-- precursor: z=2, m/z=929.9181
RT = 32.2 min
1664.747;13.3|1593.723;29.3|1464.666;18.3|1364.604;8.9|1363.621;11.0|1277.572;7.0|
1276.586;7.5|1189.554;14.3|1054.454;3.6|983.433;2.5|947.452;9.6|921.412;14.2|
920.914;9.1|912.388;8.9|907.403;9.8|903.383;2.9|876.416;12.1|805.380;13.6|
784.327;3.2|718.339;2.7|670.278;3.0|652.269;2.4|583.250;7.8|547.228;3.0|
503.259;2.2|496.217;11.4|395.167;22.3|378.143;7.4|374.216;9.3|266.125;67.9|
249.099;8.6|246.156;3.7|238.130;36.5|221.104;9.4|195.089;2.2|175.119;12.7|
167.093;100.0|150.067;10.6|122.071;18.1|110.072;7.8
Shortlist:
1. H(cam)AETSSGGQAASSQEQAR (confidence 45%)
2. (cam)-HAETSSGGQAASSQEQAR (confidence 45%)
Positional isomers that this scan does not fully resolve.
Source protein: Filaggrin (FLG, P20930)
Position in protein: 1657-1674
Species: Homo sapiens
Measured neutral mass: 1857.822 Da
Fragment assignments, taking the likeliest candidate:
m/z 175.119: y(1)
m/z 246.156: y(2)
m/z 374.216: y(3)
m/z 503.259: y(4)
m/z 805.380: y(7)
m/z 876.416: y(8)
m/z 947.452: y(9)
m/z 1189.554: y(12)
m/z 1276.586: y(13)
m/z 1363.621: y(14)
m/z 1464.666: y(15)
m/z 1593.723: y(16)
m/z 1664.747: y(17)
m/z 266.125: b(2)
m/z 395.167: b(3)
m/z 496.217: b(4)
m/z 583.250: b(5)
m/z 670.278: b(6)
m/z 784.327: b(8)
m/z 912.388: b(9)
m/z 1054.454: b(11)
m/z 652.269: b(6)-H2O
m/z 167.093: a(1)
m/z 238.130: a(2)
m/z 920.914: precursor-H2O 2+
m/z 921.412: precursor-NH3 2+
m/z 110.072: immonium H

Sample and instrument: Species: Homo sapiens. Protease for the digest: trypsin. Fragment spectra were generated by HCD and measured on Q Exactive.